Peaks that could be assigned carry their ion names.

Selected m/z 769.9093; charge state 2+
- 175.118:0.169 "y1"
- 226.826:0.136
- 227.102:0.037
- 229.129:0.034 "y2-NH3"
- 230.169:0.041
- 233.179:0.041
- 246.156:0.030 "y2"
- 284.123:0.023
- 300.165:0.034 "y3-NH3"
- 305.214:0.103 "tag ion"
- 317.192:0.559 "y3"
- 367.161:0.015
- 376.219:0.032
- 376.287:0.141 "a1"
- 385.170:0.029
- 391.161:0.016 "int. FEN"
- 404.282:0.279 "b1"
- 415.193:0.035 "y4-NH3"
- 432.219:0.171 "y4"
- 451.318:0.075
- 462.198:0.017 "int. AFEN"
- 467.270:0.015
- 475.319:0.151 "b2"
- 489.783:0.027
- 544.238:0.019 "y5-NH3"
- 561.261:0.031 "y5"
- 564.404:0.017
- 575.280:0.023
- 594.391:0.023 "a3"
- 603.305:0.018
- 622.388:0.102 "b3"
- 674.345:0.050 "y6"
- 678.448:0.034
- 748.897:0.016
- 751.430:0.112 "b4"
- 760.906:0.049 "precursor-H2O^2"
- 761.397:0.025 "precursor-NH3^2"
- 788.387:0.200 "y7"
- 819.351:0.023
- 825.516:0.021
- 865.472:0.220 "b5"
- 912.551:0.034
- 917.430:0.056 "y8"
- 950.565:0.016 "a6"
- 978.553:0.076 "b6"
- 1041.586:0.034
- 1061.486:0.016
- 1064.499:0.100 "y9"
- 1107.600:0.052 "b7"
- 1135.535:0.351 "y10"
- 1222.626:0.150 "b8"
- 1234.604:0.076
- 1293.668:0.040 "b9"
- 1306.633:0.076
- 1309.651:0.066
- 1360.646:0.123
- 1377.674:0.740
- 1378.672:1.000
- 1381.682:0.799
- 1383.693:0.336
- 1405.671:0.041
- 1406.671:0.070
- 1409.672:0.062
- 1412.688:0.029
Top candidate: [+304.2071]-VAFENIEDAAR (99%)
PTMs: a TMTpro tag on the N-terminus | Monoisotopic mass: 1537.8061 Da | Mass error: -1.3 ppm | Share of listed intensity explained: 45% | Measured neutral mass: 1537.804 Da

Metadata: The proteins underwent trypsin digestion. Spectra from Orbitrap Fusion Lumos.